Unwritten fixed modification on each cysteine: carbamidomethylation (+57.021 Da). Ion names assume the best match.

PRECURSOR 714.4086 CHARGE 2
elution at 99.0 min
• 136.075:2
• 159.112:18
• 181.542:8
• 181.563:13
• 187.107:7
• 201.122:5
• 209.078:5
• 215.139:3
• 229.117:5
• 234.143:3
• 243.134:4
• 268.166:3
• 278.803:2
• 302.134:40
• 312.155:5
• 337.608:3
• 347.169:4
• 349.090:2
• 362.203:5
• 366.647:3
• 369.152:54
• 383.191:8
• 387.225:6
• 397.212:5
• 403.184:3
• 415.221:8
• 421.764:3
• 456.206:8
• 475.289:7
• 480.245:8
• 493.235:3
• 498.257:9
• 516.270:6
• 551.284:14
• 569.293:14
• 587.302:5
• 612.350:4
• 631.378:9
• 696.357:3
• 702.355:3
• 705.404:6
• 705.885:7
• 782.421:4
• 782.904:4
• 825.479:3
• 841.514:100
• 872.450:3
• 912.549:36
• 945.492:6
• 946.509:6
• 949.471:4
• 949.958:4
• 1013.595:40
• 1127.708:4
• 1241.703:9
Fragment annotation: 234.143 is y2, 362.203 is y3, 475.289 is y4, 631.378 is y6, 841.514 is y8, 912.549 is y9, 1013.595 is y10, 1241.703 is y12, 187.107 is b2, 302.134 is b3, 415.221 is b4, 516.270 is b5, 587.302 is b6, 612.350 is y12-18(2+), 397.212 is b4-18, 498.257 is b5-18, 569.293 is b6-18, 159.112 is a2, 387.225 is a4, 705.404 is precursor-18(2+), 705.885 is precursor-17(2+), 201.122 is int(DL-28), 215.139 is int(LT), 229.117 is int(DL), 268.166 is int(PLG)
Hits:
  SVDLTAPLGVLQSK (firm)
Chemical formula: C63H110N16O21; Monoisotopic mass: 1426.8031 Da; Explained intensity: 65%; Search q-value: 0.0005; From protein: Myb-binding protein 1A (Mybbp1a, Q7TPV4); Protein's organism: Mus musculus; Neutral mass: 1426.803 Da; Order taken from the database: S1-V2, P7-L8, G9-V10, S13-K14

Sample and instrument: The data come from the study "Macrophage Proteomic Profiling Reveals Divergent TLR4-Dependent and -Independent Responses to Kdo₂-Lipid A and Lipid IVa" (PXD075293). Sampled organism(s): Mus musculus. Sample details: strain: immortalized bone-marrow-derived macrophages (iBMDM); material: cells; genotype: wild type; treatment: Pam3CSK4 priming then transfected Kdo2-lipid A (double stimulation); time: 6 h priming then 24 h transfection. Enzymatic digestion was performed using trypsin. Spectra were recorded on LTQ Orbitrap Elite using HCD fragmentation.